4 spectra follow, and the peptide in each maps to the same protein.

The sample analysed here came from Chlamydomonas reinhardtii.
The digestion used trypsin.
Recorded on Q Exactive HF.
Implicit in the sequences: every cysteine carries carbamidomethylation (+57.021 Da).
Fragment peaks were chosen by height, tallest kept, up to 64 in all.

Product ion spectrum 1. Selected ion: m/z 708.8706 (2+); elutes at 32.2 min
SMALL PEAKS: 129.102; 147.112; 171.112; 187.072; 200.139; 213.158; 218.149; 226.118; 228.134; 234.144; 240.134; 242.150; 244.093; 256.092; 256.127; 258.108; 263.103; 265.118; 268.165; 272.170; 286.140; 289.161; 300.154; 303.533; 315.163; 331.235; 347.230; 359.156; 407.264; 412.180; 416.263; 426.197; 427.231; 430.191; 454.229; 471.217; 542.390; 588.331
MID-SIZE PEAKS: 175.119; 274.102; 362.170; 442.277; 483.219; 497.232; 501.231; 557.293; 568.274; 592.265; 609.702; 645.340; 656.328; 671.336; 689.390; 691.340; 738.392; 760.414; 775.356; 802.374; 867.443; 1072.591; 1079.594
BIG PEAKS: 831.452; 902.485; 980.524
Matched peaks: 129.10 -> y1-H2O, 147.11 -> y1, 200.14 -> y2-H2O, 218.15 -> y2, 242.15 -> internal AGL, 244.09 -> internal DAG, 256.09 -> b3-H2O, 258.11 -> internal ADA, 274.10 -> b3, 315.16 -> internal AAAT, 331.24 -> y3, 359.16 -> internal ATAD, 497.23 -> b6-H2O, 568.27 -> b7-H2O, 588.33 -> y6, 760.41 -> y8, 831.45 -> y9, 902.49 -> y10, 1072.59 -> y12
Suggested sequence: ASDAGLAAATADAIAK
Confidence: 99%
Another precursor seems to contribute: IGEAGCPSTTAVLENAHGLAR/3 at m/z 708.69, with 171.11 -> b2, 175.12 -> y1, 300.15 -> b3, 738.39 -> y7, 867.44 -> y8, 980.52 -> y9, 1079.59 -> y10

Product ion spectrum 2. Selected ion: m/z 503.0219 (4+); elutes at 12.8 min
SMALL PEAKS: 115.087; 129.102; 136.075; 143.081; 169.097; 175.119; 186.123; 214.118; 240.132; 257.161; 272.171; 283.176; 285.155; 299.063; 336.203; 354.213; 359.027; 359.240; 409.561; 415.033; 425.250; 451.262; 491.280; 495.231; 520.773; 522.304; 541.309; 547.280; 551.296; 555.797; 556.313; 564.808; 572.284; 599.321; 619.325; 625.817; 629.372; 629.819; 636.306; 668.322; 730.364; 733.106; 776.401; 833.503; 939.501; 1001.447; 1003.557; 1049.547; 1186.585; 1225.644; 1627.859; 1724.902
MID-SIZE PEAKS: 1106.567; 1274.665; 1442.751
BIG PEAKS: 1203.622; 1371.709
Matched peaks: 115.09 -> a2, 136.08 -> Imm-Y, 143.08 -> b2, 169.10 -> internal AP, 175.12 -> y1, 186.12 -> a3, 214.12 -> b3, 240.13 -> internal AAP, 257.16 -> a4, 283.18 -> internal PGK, 285.16 -> b4, 354.21 -> internal APGK, 451.26 -> internal PGKAP, 522.30 -> internal PGKAPA, 599.32 -> y19^3, 776.40 -> y6-NH3, 1049.55 -> y10, 1106.57 -> y11, 1186.59 -> y12-NH3, 1203.62 -> y12, 1274.67 -> y13, 1371.71 -> y14, 1442.75 -> y15, 1627.86 -> y17, 1724.90 -> y18
Suggested sequence: AAAAPGKAPAPGGGAAGYRLER
Confidence: 99%

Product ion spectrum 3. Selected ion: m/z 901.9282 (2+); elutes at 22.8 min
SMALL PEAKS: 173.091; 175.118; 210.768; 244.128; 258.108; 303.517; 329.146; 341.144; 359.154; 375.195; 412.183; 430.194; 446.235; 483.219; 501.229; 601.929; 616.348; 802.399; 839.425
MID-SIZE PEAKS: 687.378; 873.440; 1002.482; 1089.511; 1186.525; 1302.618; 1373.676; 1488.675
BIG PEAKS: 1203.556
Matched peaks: 173.09 -> b2, 175.12 -> y1, 244.13 -> b3, 258.11 -> internal AAD, 329.15 -> internal AAAD, 375.20 -> y3, 412.18 -> b5-H2O, 430.19 -> b5, 446.24 -> y4, 483.22 -> b6-H2O, 501.23 -> b6, 616.35 -> y6, 687.38 -> y7, 802.40 -> y8, 873.44 -> y9, 1002.48 -> y10, 1089.51 -> y11, 1186.53 -> y12-NH3, 1203.56 -> y12, 1302.62 -> y13, 1373.68 -> y14, 1488.68 -> y15
Suggested sequence: TAAADAVNSEADAAVAAER
Confidence: 99%

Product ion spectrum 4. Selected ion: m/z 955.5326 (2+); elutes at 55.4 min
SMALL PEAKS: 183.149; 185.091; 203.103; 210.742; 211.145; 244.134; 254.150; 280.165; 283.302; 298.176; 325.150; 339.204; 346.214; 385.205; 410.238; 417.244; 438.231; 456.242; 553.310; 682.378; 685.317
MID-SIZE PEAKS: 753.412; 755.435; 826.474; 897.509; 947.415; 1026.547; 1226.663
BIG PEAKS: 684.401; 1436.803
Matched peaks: 183.15 -> internal PL-CO, 185.09 -> b2-H2O, 203.10 -> b2, 211.15 -> internal PL, 298.18 -> b3-H2O, 346.21 -> y3, 385.21 -> b4-H2O, 410.24 -> internal PAVAA, 417.24 -> y4, 456.24 -> b5-H2O, 684.40 -> b7, 753.41 -> b8-H2O, 755.44 -> y8, 826.47 -> y9, 897.51 -> y10, 1026.55 -> y11, 1226.66 -> b13, 1436.80 -> y15
Suggested sequence: TTLSAPLSLEAAAPAVAAQK
Confidence: 99%

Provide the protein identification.
Uncharacterized protein (CHLRE_16g696000v5, A0A2K3CS95).

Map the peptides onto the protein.
TTLSAPLSLEAAAPAVAAQK (249-268), TAAADAVNSEADAAVAAER (269-287), ASDAGLAAATADAIAK (654-669), AAAAPGKAPAPGGGAAGYRLER (1330-1351).

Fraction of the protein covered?
Sequence coverage is 5% (77 of 1493 residues).